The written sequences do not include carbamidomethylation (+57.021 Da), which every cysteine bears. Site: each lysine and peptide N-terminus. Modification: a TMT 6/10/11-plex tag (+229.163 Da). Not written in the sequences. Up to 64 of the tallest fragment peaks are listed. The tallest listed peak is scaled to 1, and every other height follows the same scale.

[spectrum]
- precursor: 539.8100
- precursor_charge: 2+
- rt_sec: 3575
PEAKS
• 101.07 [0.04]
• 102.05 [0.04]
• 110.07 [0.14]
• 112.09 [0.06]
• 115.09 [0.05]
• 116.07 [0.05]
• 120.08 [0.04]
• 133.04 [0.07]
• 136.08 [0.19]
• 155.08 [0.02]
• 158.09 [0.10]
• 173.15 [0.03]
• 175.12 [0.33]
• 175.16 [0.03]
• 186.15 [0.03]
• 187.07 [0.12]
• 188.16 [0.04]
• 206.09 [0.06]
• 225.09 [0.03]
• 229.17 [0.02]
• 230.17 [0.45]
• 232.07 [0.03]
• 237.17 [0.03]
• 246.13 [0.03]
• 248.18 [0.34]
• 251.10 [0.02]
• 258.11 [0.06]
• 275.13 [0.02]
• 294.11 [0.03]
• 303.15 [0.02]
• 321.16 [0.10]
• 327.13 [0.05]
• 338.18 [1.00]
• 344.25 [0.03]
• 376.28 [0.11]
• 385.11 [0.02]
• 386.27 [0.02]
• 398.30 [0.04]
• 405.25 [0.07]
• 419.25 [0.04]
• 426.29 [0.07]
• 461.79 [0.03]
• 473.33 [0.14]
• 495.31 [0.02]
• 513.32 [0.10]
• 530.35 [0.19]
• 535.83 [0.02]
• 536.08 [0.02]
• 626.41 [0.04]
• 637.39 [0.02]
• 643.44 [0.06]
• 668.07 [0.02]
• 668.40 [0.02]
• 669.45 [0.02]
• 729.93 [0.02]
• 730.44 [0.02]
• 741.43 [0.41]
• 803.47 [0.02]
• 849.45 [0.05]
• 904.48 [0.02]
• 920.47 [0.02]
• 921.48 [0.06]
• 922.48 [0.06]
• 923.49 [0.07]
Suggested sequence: PVSIDYR
Confidence in the match: 0.98
Intensity explained: 53%; Bonds covered: 5 of 6; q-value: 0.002; Measured neutral mass: 1077.605 Da
Ion assignments: 112.09 imm. R-NH3, 136.08 imm. Y, 158.09 y1-NH3, 175.12 y1, 230.17 tag ion, 275.13 y4-NH3++, 321.16 y2-NH3, 338.18 y2, 398.30 a2, 426.29 b2, 495.31 b3-H2O, 513.32 b3, 626.41 b4, 741.43 b5

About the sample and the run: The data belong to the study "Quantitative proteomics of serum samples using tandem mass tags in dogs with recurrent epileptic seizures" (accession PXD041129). The sample was obtained from Canis lupus. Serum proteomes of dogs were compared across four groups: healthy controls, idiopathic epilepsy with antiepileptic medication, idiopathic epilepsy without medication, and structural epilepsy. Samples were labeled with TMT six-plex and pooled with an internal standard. Sample conditions: material: serum. Protein cleavage by trypsin. The spectra were recorded on Q Exactive.